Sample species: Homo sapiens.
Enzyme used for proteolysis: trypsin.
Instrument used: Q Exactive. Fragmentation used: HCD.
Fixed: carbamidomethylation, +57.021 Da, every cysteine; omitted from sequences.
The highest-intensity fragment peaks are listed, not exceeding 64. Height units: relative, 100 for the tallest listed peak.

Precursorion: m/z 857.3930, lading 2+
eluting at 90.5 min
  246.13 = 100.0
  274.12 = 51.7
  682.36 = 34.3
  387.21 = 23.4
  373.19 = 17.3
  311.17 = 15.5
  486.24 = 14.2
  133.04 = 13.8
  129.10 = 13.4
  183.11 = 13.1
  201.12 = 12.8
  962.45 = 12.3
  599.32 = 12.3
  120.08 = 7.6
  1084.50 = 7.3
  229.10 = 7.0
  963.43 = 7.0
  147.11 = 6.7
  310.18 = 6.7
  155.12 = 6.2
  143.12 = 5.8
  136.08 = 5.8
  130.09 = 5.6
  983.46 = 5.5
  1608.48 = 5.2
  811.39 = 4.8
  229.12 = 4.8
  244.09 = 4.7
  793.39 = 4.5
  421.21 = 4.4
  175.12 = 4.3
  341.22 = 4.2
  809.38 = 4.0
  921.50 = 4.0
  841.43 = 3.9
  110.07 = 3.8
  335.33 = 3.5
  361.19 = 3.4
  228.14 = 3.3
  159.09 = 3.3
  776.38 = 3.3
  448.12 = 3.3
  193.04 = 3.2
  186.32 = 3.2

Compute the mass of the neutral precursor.
Result 1712.771 Da; calc: (m/z − 1.00728) × 2.

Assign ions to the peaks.
147.11 y1 +K
310.18 y2 +Y
682.36 y5 +PFQ
811.39 y6 +E
1084.50 y9 +TGD
274.12 b2 +CL
387.21 b3 +L
129.10 y1-18
130.09 y1-17
421.21 y3-17
793.39 y6-18
133.04 a1
246.13 a2
228.14 int LN
244.09 int NE
341.22 int LLN
373.19 int PFQ
120.08 F immonium
136.08 Y immonium

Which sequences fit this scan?
CLLNETGDEPFQYK
Match probability: 0.99
Alternatives: none